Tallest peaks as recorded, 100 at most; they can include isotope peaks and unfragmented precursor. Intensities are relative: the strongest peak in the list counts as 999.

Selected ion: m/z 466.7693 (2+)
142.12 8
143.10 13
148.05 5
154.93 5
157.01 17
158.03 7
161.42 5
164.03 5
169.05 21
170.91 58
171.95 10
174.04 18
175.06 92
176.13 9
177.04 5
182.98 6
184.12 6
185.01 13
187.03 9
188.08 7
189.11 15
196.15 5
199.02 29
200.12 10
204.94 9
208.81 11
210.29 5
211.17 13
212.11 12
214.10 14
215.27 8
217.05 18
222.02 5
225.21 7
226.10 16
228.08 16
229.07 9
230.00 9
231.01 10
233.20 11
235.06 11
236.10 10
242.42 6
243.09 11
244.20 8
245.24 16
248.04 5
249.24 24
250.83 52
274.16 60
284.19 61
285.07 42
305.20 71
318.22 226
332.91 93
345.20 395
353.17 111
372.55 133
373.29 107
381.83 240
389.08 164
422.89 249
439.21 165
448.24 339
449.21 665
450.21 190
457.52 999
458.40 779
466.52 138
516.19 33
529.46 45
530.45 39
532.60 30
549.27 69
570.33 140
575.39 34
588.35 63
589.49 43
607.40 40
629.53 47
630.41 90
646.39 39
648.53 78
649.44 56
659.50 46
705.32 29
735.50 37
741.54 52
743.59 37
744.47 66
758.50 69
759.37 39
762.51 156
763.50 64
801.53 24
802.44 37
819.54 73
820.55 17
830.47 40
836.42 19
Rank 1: LGNW[+3.9949]LAVR (0.90)
Modified residues: oxidation to kynurenine on W4
Elemental formula: C42H69N13O11
Precursor mass error: +0.1 ppm
Protein match: Tight junction protein 2 (TJP2, Q9UDY2)
Organism: Homo sapiens
What each peak is: 175.06 = y1, 274.16 = y2, 345.20 = y3, 381.83 = y6++, 457.52 = prec-H2O++, 458.40 = y4, 570.33 = b5-H2O, 588.35 = b5, 630.41 = y5-H2O, 648.53 = y5, 659.50 = b6, 741.54 = b7-NH3, 744.47 = y6-H2O, 758.50 = b7, 759.37 = b7 M+1, 762.51 = y6, 763.50 = y6 M+1, 801.53 = y7-H2O, 802.44 = y7-NH3, 819.54 = y7, 820.55 = y7 M+1

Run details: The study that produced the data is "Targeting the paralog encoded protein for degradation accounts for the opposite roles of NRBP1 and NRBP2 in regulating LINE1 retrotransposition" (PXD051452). The sample was prepared from Homo sapiens. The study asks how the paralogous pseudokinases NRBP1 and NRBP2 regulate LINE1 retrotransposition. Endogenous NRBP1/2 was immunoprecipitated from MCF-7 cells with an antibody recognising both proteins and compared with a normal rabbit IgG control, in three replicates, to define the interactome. CHAPS lysis, anti-NRBP1/2 or IgG immunoprecipitation on Protein G Dynabeads, 4–12% Bis-Tris gel, in-gel trypsin digestion; nanoLC C18 on LTQ Orbitrap XL (TOP5) or Orbitrap Elite (TOP25), data-dependent acquisition. The protease used was trypsin. Fragments were measured at unit resolution, so match them within 0.5 m/z.